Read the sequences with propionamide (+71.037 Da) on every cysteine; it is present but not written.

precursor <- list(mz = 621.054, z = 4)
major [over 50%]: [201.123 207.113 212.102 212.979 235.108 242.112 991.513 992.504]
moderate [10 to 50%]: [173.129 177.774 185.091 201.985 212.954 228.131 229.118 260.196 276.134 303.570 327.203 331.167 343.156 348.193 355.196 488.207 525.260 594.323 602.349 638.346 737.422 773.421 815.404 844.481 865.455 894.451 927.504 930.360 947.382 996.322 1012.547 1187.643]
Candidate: AYIPNFESGSNNPVM(ox)EINLDLK, strong
Elemental formula: C109H169N27O37S
Bonds covered: 7 of 21
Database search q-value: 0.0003
Protein match: Low-density lipoprotein receptor-related protein 2 (LRP2, F1N6H1)
Protein's organism: Bos taurus
Measured neutral mass: 2480.187 Da
Ions assigned:
207.113: a2
235.108: b2
260.196: y2
348.193: b3
594.323: y10^2
602.349: y5
815.404: y15-17^2
844.481: y7
991.513: y8
1187.643: y10

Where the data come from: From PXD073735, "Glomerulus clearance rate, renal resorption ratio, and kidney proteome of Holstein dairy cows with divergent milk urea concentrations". Taxonomy: Bos taurus. Experimental condition: strain: German Holstein; material: kidney cortex and medulla; medium: total mixed ration, 15% crude protein. Digestion of the proteins employed trypsin. Instrument for these spectra: Q Exactive HF.